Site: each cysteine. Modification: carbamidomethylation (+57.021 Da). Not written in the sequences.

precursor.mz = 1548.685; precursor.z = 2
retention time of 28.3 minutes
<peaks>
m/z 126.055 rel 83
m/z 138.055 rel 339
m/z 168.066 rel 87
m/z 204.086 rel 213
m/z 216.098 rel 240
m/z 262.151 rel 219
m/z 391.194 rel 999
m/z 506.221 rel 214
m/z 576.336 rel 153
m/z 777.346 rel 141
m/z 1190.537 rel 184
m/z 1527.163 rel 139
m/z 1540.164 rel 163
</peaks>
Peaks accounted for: 391.194 [y3 +SRE], 506.221 [y4 +D], 777.346 [y6 +RD], 1190.537 [y10], 216.098 [b2 +TN], 1540.164 [p-17^2]
Putative peptide: TNTNVNCPIECFMPLDVQADRDDSRE (about even, 60%)
Measured neutral mass: 3095.355 Da

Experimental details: Sample origin: Equus caballus. Conditions of this sample: material: synovial fluid; extract: ProteoMiner depleted. Enzyme used for proteolysis: trypsin. Note that the instrument was Q Exactive.